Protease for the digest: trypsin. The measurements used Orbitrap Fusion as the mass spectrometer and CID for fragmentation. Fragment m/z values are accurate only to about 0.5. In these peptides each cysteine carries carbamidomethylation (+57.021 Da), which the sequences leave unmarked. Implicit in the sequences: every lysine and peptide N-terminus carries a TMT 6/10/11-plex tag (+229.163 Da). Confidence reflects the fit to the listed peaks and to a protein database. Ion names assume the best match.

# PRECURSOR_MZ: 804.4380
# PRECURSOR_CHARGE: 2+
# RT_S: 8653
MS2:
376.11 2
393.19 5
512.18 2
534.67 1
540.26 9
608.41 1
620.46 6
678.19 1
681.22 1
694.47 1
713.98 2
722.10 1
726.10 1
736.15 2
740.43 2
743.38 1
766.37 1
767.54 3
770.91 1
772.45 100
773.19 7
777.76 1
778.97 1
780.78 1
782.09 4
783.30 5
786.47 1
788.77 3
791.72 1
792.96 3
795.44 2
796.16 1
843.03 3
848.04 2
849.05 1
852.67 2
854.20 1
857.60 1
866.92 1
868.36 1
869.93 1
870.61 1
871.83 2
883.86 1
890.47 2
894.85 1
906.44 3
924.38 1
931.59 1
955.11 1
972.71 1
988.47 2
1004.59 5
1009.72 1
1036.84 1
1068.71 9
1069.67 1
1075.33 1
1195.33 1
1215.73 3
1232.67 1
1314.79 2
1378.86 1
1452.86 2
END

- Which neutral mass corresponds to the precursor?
  (m/z − 1.00728) × 2 = 1606.861 Da.

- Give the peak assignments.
  * 1068.71 = y7
* 540.26 = b2
* 620.46 = y3
* 393.19 = b1
* 1215.73 = y8
* 767.54 = y4
* 512.18 = a2
* 795.44 = precursor-H2O^2
* 1069.67 = y7 iso1

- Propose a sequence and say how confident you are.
  * YFPGM(ox)FPFK [98%]

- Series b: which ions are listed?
  b1 and b2.

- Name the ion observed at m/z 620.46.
  The ion y3 accounts for m/z 620.46: the last 3 residues (PFK), charge 1+.

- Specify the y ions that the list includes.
  y3, y4, y7 and y8.